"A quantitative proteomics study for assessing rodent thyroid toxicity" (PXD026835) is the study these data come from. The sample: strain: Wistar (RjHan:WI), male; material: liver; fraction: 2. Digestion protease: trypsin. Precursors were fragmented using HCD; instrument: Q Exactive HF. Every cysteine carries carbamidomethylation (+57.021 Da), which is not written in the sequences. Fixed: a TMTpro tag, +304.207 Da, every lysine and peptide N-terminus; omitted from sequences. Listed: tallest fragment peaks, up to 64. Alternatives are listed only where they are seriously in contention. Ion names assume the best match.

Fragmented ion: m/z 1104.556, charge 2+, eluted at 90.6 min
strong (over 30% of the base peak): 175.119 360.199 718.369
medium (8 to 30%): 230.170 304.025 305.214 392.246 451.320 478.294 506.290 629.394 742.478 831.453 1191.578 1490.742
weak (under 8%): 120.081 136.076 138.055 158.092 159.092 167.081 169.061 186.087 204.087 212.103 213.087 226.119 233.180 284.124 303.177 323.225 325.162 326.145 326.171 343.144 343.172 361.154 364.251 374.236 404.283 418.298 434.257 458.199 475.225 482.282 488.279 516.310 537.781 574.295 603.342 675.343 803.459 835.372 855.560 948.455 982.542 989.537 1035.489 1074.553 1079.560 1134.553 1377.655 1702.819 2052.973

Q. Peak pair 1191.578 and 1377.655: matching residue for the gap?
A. A residue mass of 186.079, that of tryptophan (W), matches the observed gap of 186.077.

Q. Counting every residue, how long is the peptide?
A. The peptide is 17 residues long.

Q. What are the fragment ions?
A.
m/z 175.119: y_1
m/z 303.177: y_2
m/z 360.199: y_3
m/z 475.225: y_4
m/z 574.295: y_5
m/z 675.343: y_6
m/z 835.372: y_7
m/z 948.455: y_8
m/z 1035.489: y_9
m/z 1134.553: y_10
m/z 1191.578: y_11
m/z 1377.655: y_12
m/z 1490.742: y_13
m/z 1702.819: y_15
m/z 392.246: b_1
m/z 506.290: b_2
m/z 603.342: b_3
m/z 718.369: b_4
m/z 831.453: b_5
m/z 1074.553: b_7
m/z 158.092: y_1-NH3
m/z 343.172: y_3-NH3
m/z 458.199: y_4-NH3
m/z 488.279: b_2-H2O
m/z 364.251: a_1
m/z 478.294: a_2
m/z 803.459: a_5
m/z 186.087: GQ internal
m/z 212.103: NP internal
m/z 213.087: PD internal
m/z 326.171: PDL internal
m/z 343.144: SLC-H2O internal
m/z 361.154: SLC internal
m/z 159.092: immonium W
m/z 305.214: cleaved tag

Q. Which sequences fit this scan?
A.
1) SNPDLWGVSLCTVDGQR (confident, 99%)

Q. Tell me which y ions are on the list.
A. y1, y2, y3, y4, y5, y6, y7, y8, y9, y10, y11, y12, y13 and y15.

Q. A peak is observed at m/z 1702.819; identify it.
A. The peak at m/z 1702.819 comes from y_15, that is, the last 15 residues (PDLWGVSLCTVDGQR), charge 1+.